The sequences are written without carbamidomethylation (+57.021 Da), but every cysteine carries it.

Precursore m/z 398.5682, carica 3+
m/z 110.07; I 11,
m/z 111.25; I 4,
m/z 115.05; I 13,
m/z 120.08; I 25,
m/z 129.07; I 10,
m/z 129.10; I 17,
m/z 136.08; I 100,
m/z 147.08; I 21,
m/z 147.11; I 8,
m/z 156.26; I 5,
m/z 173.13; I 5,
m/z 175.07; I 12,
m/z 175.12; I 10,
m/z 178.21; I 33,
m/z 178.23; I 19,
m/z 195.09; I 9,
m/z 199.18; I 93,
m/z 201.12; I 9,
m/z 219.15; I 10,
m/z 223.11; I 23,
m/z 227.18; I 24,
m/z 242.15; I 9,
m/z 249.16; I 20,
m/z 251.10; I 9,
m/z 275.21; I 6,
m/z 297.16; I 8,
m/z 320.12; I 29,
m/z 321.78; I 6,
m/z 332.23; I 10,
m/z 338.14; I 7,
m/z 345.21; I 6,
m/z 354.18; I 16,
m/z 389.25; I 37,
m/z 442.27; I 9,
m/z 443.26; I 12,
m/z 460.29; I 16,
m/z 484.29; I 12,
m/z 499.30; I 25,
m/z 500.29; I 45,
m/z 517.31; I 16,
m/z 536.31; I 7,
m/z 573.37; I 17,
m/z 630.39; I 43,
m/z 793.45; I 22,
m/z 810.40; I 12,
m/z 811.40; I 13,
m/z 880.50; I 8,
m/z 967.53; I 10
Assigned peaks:
129.10 y1-18
136.08 imm Y
147.08 internal SS-28
147.11 y1
173.13 internal LS-28
175.07 internal SS
199.18 a2
201.12 internal LS
223.11 internal SY-28
227.18 b2
242.15 internal LQ
251.10 internal SY
320.12 internal SSY-18
338.14 internal SSY
389.25 y2
484.29 internal LQK(gg)
499.30 y3-18
500.29 y3-17
517.31 y3
630.39 y4
793.45 y5
967.53 y7
Suggested sequence: LLSSYLQK(gg)K, probability 99%
PTMs: a diglycine remnant of ubiquitin on K8
Error: +1.0 ppm
Backbone bonds with an ion: 6 of 8
Protein: Thymidylate kinase (DTYMK, P23919)
Position in protein: 52-60
Organism: Homo sapiens
Neutral mass: 1192.683 Da
Order taken from the database: none

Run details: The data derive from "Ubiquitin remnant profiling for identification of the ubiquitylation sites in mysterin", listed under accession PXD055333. Organism of origin: Homo sapiens. The sample: strain: HEK293T; material: cells; genotype: mysterin RING finger and ATPase mutant (H4014N/K2426A/K2775A) overexpression; extract: K-ε-GG ubiquitin remnant peptide enrichment. The protein sample was treated with trypsin for digestion. Spectra were acquired by HCD fragmentation; the instrument was Orbitrap Fusion Lumos.